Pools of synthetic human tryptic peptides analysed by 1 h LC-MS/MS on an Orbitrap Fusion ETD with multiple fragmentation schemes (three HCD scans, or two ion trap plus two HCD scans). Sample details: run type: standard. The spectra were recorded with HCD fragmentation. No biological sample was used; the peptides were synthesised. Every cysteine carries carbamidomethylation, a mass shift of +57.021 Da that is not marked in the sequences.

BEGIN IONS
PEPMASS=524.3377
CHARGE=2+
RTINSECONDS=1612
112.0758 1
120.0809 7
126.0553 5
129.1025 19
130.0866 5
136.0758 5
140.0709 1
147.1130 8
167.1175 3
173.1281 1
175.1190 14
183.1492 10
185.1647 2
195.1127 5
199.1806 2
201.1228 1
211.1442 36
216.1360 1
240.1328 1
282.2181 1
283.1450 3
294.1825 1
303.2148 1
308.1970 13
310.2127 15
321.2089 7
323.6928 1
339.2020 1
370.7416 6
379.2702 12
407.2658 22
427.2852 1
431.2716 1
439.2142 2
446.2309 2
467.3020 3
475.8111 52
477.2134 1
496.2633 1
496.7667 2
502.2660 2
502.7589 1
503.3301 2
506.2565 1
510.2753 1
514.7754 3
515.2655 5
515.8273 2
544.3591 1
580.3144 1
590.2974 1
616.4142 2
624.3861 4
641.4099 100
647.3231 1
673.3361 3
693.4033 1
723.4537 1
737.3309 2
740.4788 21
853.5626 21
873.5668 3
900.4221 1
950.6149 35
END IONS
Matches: {"PPLVPLQKR": "very strong"}
Elemental formula: C49H86N14O11
Explained intensity: 79%
Neutral mass: 1046.661 Da
What each peak is: 175.1190 y1, 303.2148 y2, 431.2716 y3, 544.3591 y4, 641.4099 y5, 321.2089 y5^2+, 740.4788 y6, 370.7416 y6^2+, 853.5626 y7, 427.2852 y7^2+, 950.6149 y8, 475.8111 y8^2+, 195.1127 b2, 308.1970 b3, 407.2658 b4, 624.3861 y5-17, 723.4537 y6-17, 467.3020 y8-17^2+, 167.1175 a2, 379.2702 a4, 515.8273 precursor-17^2+, 183.1492 PL-28 internal, 211.1442 PL internal, 310.2127 PLV internal, 339.2020 PLQ internal